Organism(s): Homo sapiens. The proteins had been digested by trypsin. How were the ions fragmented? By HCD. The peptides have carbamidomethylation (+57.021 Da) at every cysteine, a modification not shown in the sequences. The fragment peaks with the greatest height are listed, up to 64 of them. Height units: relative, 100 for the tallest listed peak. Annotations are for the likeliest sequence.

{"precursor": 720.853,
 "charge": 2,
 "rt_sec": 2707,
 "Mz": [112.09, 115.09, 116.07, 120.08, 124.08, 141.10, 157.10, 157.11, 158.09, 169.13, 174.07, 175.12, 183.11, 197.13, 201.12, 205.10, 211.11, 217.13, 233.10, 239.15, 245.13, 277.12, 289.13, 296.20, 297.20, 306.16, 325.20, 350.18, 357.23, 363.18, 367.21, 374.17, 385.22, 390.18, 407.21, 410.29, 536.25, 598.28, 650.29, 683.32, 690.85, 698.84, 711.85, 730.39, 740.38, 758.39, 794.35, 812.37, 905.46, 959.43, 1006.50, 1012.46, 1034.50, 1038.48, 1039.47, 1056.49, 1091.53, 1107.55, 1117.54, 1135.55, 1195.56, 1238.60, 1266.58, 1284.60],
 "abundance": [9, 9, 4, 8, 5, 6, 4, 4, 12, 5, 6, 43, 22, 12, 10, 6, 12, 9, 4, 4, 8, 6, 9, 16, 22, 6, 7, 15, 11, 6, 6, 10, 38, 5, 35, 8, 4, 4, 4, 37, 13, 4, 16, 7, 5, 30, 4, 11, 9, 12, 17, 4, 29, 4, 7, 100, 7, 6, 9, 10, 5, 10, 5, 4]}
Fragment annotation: 112.09 = immonium R-NH3, 120.08 = immonium F, 157.11 = y1-H2O, 158.09 = y1-NH3, 175.12 = y1, 201.12 = a2, 205.10 = TM-CO internal, 211.11 = b2-H2O, 217.13 = PF-CO internal, 233.10 = TM internal, 245.13 = PF internal, 277.12 = FE internal, 289.13 = y2-NH3, 306.16 = y2, 357.23 = a3, 367.21 = b3-H2O, 374.17 = PFE internal, 385.22 = b3, 390.18 = y3-NH3, 407.21 = y3, 536.25 = y4, 598.28 = y9-NH3²⁺, 650.29 = PFEFE internal, 683.32 = y5, 711.85 = precursor-H2O²⁺, 730.39 = a6, 758.39 = b6, 794.35 = y6-H2O, 812.37 = y6, 905.46 = b7, 959.43 = y7, 1006.50 = a8, 1034.50 = b8, 1038.48 = y8-H2O, 1039.47 = y8-NH3, 1056.49 = y8, 1107.55 = a9, 1117.54 = b9-H2O, 1135.55 = b9, 1195.56 = y9-NH3, 1238.60 = a10, 1266.58 = b10
ID: [Acetyl]-SVRPFEFETMR
How sure: confident, 99%
Explained intensity: 76%
Cleavages seen: 8 of 10
Precursor neutral mass: 1439.691 Da